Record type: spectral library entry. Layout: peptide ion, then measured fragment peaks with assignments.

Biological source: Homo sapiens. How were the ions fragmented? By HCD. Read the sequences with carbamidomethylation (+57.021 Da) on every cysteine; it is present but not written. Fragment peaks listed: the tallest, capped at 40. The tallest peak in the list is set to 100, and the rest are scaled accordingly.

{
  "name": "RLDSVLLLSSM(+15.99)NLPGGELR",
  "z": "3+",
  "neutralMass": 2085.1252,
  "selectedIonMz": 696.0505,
  "peaks": {"120.081": 3, "129.103": 3, "169.134": 4, "175.120": [6, "y1"], "197.129": 3, "262.087": [3, "internal-M(+15.99)N"], "288.204": [9, "y2"], "313.026": 3, "314.675": [14, "y6²⁺"], "342.708": [3, "b6²⁺"], "349.119": [5, "internal-SM(+15.99)N"], "385.220": [4, "b3"], "399.247": [7, "b7²⁺"], "405.249": 10, "436.150": [5, "internal-SSM(+15.99)N"], "455.792": [6, "b8²⁺"], "531.292": [8, "y5"], "549.236": 7, "566.333": 6, "571.323": [8, "b5"], "590.793": 3, "611.319": [3, "y6-NH3"], "628.343": [100, "y6"], "641.393": 3, "684.406": [29, "b6"], "697.904": 4, "729.908": [9, "b13²⁺"], "741.433": [7, "y7"], "769.509": 5, "797.490": [41, "b7"], "809.492": 17, "855.472": [15, "y8"], "910.576": [25, "b8"], "922.577": 4, "997.612": [7, "b9"], "1084.644": [4, "b10"], "1089.536": [4, "y10"], "1112.576": [5, "y11-CH4SO"], "1176.564": [5, "y11"], "1345.728": [5, "b12"]}
}
How sure: 99%

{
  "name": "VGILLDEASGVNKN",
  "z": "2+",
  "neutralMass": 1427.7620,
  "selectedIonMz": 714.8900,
  "peaks": {"129.103": [58, "a2"], "169.098": 13, "175.120": 13, "199.181": [17, "internal-IL-CO"], "201.124": 53, "225.160": 17, "226.119": 25, "227.176": [15, "internal-IL"], "243.146": [28, "y2-H2O"], "261.157": [19, "y2"], "270.182": [100, "b3"], "279.136": 11, "284.197": [28, "internal-GIL"], "286.122": 13, "338.245": 14, "355.272": [36, "a4"], "357.159": 19, "375.199": [41, "y3"], "383.266": [46, "b4"], "397.282": [17, "internal-GILL"], "412.203": 20, "468.357": 15, "469.230": 11, "531.295": [19, "y5"], "602.324": 14, "618.323": [34, "y6"], "620.332": 19, "672.328": [14, "y7-NH3"], "689.360": [26, "y7"], "801.378": [12, "y8-NH3"], "818.402": [29, "y8"], "883.506": 42, "916.406": [22, "y9-NH3"], "933.431": [93, "y9"], "940.524": 75, "1029.499": 16, "1046.515": [82, "y10"], "1071.575": 27, "1142.579": [15, "y11-NH3"], "1159.599": [50, "y11"]}
}
How sure: 99%

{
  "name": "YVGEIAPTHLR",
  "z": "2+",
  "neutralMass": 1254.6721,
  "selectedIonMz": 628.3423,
  "peaks": {"120.081": 7, "129.102": 21, "136.076": [100, "immonium Y"], "147.113": 6, "175.119": [34, "y1"], "235.144": [89, "a2"], "237.123": 15, "240.134": 8, "244.129": 8, "244.166": 10, "255.145": 37, "263.139": [25, "b2"], "265.118": 6, "272.173": 10, "286.140": [8, "internal-VGE"], "290.147": 6, "300.155": [10, "internal-GEI"], "320.161": [15, "b3"], "339.203": 6, "347.168": 15, "383.078": 9, "391.194": 9, "421.208": [8, "a4"], "449.203": [7, "b4"], "460.252": [10, "y8-NH3²⁺"], "504.278": 5, "606.335": [7, "y5-NH3"], "623.363": [38, "y5"], "632.336": 6, "658.352": 12, "694.399": [38, "y6"], "757.423": 11, "807.482": [22, "y7"], "870.500": 7, "936.529": [6, "y8"], "976.529": [6, "y9-NH3"], "993.548": [62, "y9"], "999.548": 11, "1092.617": [6, "y10"], "1128.591": 7}
}
How sure: 99%

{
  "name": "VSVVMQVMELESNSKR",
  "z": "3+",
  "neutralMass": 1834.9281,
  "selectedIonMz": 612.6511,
  "peaks": {"120.081": 19, "129.102": 19, "136.076": 39, "147.113": 13, "159.092": 13, "159.113": [66, "a2"], "169.097": [15, "b2-H2O"], "171.149": [36, "internal-VV-CO"], "175.119": [30, "y1"], "187.108": [69, "b2"], "199.144": [16, "internal-VV"], "199.180": 25, "227.175": 13, "231.116": [11, "internal-VM"], "260.106": [34, "internal-MQ"], "268.166": [100, "b3-H2O"], "286.176": [33, "b3"], "355.070": 13, "356.072": 17, "357.068": 22, "357.250": 20, "359.175": [37, "internal-VMQ"], "399.206": 11, "458.244": [13, "internal-VVMQ"], "591.323": [43, "y5"], "596.803": [15, "y10²⁺"], "652.324": [14, "y11-NH3²⁺"], "660.832": [21, "y11²⁺"], "720.369": [29, "y6"], "726.353": [69, "y12²⁺"], "726.855": [71, "y12²⁺ iso1"], "769.431": 11, "775.888": [65, "y13²⁺"], "776.388": [77, "y13²⁺ iso1"], "825.422": [63, "y14²⁺"], "833.449": [40, "y7"], "868.939": [53, "y15²⁺"], "962.490": [32, "y8"], "1093.530": [50, "y9"], "1192.601": [29, "y10"]}
}
How sure: 99%